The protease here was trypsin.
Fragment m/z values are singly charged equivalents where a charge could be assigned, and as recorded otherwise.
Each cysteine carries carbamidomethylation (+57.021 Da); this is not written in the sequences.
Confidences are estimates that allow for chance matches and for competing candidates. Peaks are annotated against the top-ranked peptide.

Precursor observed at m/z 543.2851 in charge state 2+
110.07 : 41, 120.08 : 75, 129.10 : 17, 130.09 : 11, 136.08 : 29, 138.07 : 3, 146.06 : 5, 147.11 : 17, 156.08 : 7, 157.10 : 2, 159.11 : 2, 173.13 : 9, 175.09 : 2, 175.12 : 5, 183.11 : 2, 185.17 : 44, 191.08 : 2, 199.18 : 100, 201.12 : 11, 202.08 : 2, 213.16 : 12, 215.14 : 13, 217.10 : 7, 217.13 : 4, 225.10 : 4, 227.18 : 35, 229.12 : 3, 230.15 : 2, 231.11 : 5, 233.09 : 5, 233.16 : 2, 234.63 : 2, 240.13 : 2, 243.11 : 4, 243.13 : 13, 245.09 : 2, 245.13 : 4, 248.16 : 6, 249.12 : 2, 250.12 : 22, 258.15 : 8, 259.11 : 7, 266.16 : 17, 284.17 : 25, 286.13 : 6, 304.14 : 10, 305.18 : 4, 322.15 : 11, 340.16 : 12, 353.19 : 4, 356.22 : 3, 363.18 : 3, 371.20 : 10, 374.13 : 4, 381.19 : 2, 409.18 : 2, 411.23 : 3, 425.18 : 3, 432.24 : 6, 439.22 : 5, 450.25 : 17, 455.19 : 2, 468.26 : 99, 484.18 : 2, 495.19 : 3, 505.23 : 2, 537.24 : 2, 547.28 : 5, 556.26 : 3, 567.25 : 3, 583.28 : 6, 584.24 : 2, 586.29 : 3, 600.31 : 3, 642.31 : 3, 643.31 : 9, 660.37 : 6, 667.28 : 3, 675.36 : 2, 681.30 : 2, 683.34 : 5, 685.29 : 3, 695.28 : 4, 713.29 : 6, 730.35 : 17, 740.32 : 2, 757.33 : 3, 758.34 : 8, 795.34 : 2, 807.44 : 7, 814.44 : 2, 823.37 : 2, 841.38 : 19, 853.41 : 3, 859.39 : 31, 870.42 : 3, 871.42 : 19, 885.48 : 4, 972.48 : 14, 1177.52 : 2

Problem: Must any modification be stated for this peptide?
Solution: No modifications to list.

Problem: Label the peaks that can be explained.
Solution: 147.11 y1, 284.17 y2, 371.20 y3, 468.26 y4, 234.63 y4²⁺, 583.28 y5, 730.35 y6, 859.39 y7, 972.48 y8, 227.18 b2, 356.22 b3, 129.10 y1-H2O, 130.09 y1-NH3, 266.16 y2-H2O, 353.19 y3-H2O, 450.25 y4-H2O, 841.38 y7-H2O, 199.18 a2, 215.14 LE-CO internal, 225.10 SH internal, 243.13 LE internal, 304.14 PSH-H2O internal, 322.15 PSH internal, 505.23 LEFD internal, 110.07 imm(H), 120.08 imm(F)

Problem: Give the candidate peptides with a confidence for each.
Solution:
#1 ILEFDPSHK	99%